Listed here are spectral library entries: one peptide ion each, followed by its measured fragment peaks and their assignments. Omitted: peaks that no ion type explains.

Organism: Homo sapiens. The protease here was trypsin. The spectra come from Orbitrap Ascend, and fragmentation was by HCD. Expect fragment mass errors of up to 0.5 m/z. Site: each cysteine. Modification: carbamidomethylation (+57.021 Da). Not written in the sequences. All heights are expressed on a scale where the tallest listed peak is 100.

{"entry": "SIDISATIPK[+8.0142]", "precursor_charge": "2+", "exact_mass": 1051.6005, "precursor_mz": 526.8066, "mz_values": [155.12, 173.12, 183.06, 201.10, 234.13, 252.18, 316.09, 365.26, 587.39, 624.38, 737.49, 801.43, 852.52], "intensity_values": [9, 100, 7, 24, 9, 35, 23, 10, 11, 23, 13, 13, 61], "annotation": ["y1", "a2", "b2-H2O", "b2", "y2-H2O", "y2", "b3", "y3", "b6", "y6", "y7", "b8", "y8"]}
Conf.: 99%

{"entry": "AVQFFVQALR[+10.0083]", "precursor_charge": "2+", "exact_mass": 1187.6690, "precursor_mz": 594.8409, "mz_values": [143.16, 153.11, 171.06, 185.13, 280.17, 298.08, 299.07, 369.24, 429.17, 479.21, 497.29, 498.19, 576.38, 743.52, 890.54, 1001.61, 1018.57, 1019.55], "intensity_values": [33, 35, 11, 18, 5, 6, 23, 18, 4, 5, 32, 4, 5, 72, 100, 12, 49, 4], "annotation": ["a2", "b2-H2O", "b2", "y1", "y2-H2O", "y2", "b3", "y3", "b4-NH3", "y4-H2O", "y4", "y4 isotope", "b5-NH3", "y6", "y7", "y8-NH3", "y8", "y8 isotope"]}
Conf.: 99%